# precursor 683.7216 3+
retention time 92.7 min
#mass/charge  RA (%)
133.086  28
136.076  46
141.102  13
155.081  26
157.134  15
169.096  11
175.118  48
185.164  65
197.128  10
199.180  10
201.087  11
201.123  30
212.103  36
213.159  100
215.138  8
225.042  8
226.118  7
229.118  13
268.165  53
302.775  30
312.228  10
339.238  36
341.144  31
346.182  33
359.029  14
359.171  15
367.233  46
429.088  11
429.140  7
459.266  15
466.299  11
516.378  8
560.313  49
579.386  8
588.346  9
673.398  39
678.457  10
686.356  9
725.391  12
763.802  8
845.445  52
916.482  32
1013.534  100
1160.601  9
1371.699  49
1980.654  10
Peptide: VLVPGLVPNFPAGDITLGGGR
Confidence: 99%
Alternatives: none found
PTMs: none; Formula: C94H153N25O26; Monoisotopic mass: 2048.1419 Da; Precursor error: +0.5 ppm; Matched intensity: 78%; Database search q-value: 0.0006; Neutral mass: 2048.143 Da; Order taken from the database: V1-L2, P4-G5, P8-N9, G13-D14
Peak annotations:
141.102 → internal-PA-CO
155.081 → internal-PG
169.096 → internal-PA
175.118 → y1
185.164 → a2
197.128 → internal-VP
201.123 → internal-DI-CO
212.103 → internal-PN
213.159 → b2
215.138 → internal-IT
226.118 → internal-PAG
229.118 → internal-DI
268.165 → internal-PGL
312.228 → b3
341.144 → internal-PAGD
346.182 → y4
359.171 → internal-PNF
367.233 → internal-LVPG
459.266 → y5
466.299 → b5
560.313 → y6
579.386 → b6
673.398 → y7
678.457 → b7
686.356 → y14²⁺
845.445 → y9
916.482 → y10
1013.534 → y11
1160.601 → y12
1371.699 → y14

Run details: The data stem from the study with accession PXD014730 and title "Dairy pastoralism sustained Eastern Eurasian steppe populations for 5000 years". Conditions of this sample: organism: Homo sapiens (ancient); material: dental calculus; extract: demineralized, SP3 protein extraction. Digestion enzyme: trypsin. Measured on Q Exactive.